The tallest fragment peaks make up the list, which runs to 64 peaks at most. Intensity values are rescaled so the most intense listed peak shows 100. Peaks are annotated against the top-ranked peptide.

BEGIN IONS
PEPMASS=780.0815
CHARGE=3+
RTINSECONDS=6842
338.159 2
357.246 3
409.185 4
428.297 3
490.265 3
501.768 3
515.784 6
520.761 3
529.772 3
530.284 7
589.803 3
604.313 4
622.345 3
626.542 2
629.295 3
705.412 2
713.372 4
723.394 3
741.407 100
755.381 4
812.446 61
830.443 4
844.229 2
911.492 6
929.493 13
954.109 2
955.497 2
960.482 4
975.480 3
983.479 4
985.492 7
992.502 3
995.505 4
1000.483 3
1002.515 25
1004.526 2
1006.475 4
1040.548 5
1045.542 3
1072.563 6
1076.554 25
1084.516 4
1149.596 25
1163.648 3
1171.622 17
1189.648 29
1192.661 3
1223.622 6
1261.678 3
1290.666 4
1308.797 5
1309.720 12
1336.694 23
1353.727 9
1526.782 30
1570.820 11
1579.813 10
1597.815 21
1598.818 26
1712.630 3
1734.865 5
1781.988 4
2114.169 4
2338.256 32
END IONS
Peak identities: y7 at 741.407 | y8 at 812.446 | b12 at 1526.782 | b10 at 1189.648 | b13 iso1 at 1598.818 | y9 at 1002.515 | b9 at 1076.554 | y10 at 1149.596 | b11 at 1336.694 | b13 at 1597.815 | b10-H2O at 1171.622 | b8 at 929.493 | b13-H2O at 1579.813 | y9-NH3 at 985.492 | b8-H2O at 911.492 | b12-NH3++ at 755.381 | int. FW(+3.99)A at 409.185 | y9++ at 501.768 | b9-H2O++ at 529.772 | y3 at 357.246 | y7-H2O at 723.394
Interpretation: ESKKEDLVFIFW(+3.99)APESAPLK [low]

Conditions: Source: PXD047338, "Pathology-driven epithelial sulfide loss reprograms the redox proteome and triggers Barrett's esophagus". The sample under study is from Homo sapiens. Peptides were generated by digestion with trypsin. These spectra were measured on timsTOF Pro 2.